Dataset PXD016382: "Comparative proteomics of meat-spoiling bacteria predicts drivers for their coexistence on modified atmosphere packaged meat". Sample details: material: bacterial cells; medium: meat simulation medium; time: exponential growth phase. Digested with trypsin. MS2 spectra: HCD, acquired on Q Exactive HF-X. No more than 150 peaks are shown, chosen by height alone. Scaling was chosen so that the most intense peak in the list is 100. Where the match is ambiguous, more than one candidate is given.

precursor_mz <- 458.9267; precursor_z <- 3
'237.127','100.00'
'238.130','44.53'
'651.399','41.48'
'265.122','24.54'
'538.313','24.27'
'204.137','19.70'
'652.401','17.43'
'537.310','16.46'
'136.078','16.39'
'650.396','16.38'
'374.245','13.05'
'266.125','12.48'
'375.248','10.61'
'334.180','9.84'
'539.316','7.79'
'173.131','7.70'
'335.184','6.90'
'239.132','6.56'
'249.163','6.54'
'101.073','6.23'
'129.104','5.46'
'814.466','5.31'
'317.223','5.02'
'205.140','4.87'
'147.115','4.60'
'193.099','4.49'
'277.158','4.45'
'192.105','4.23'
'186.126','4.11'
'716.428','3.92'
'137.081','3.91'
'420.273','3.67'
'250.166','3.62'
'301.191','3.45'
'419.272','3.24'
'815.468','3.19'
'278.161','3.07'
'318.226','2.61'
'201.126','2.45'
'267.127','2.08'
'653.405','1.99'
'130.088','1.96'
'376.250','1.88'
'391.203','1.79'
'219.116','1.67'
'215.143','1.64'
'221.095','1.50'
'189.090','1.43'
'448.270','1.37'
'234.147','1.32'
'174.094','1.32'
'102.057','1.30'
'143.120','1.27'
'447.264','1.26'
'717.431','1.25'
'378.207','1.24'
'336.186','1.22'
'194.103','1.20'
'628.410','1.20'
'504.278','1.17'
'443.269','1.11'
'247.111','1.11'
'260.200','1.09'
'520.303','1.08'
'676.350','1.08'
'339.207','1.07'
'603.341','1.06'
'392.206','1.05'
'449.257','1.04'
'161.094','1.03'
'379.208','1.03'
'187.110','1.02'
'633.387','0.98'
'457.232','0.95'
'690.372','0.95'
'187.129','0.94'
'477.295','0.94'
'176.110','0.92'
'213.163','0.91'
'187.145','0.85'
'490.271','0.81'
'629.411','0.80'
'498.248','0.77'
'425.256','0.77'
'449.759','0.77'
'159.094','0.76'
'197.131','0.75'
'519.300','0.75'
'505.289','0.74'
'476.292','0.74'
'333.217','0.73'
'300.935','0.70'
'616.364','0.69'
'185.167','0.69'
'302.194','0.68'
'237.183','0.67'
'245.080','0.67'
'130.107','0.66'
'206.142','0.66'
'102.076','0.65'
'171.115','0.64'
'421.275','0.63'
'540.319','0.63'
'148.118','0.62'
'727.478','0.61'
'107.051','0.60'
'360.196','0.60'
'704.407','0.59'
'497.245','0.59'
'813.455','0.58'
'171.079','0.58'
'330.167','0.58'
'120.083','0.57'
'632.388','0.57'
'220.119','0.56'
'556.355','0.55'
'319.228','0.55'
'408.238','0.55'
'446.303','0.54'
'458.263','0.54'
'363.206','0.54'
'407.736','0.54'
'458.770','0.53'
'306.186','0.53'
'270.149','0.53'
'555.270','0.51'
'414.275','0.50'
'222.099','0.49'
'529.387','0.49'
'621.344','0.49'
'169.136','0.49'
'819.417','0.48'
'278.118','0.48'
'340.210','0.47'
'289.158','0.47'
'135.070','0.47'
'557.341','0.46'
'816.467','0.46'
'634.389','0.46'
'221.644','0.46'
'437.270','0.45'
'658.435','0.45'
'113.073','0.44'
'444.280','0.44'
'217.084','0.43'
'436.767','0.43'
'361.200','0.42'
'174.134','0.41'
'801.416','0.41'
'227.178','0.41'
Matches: {"KINSLEDELVSK": "probable"}
Elemental formula: C59H103N15O22; Precursor error: +13.1 ppm; Cleavages seen: 7 of 11; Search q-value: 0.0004; Species: Carnobacterium maltaromaticum; Residues whose order the peaks leave open: K1-S4, D7-E8
Peak labels: 130.088 = y1-NH3, 147.115 = y1, 148.118 = y1 iso1, 215.143 = y4-NH3 2+, 234.147 = y2, 333.217 = y3, 339.207 = b3-NH3, 340.210 = b3-NH3 iso1, 425.256 = b4-H2O, 443.269 = b4, 446.303 = y4, 556.355 = b5, 690.372 = y6, 819.417 = y7